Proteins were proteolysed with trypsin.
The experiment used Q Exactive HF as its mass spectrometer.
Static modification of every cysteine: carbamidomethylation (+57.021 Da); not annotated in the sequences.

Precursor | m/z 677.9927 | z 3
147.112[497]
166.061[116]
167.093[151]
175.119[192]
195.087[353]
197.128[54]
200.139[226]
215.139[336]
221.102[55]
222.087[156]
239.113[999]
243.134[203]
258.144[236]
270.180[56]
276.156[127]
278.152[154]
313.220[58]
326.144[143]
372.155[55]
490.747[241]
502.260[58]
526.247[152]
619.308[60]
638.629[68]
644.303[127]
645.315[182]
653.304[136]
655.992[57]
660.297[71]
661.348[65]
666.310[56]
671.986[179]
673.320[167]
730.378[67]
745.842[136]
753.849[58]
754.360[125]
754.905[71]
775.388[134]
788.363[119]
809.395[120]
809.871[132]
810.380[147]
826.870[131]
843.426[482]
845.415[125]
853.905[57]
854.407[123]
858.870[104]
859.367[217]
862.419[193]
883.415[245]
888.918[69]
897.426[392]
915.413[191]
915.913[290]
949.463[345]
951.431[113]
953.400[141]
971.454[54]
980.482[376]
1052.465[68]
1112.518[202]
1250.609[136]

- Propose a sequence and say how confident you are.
  1. THSAQQEGNVHGLFSYEK: 90%

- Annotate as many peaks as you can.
  147.112 y1 | 167.093 int HG-CO | 195.087 int HG | 221.102 b2-H2O | 239.113 b2 | 258.144 y2-H2O | 276.156 y2 | 326.144 b3 | 490.747 y8(2+) | 526.247 y4 | 644.303 y17(3+) | 653.304 b6 | 671.986 parent-H2O(3+) | 673.320 y5 | 745.842 y13-NH3(2+) | 753.849 b14(2+) | 754.360 y13(2+) | 788.363 b15-H2O(2+) | 809.395 y14-H2O(2+) | 809.871 y14-NH3(2+) | 843.426 y7 | 853.905 y15(2+) | 888.918 y16-NH3(2+) | 897.426 y16(2+) | 953.400 b9 | 980.482 y8 | 1052.465 b10 | 1250.609 y11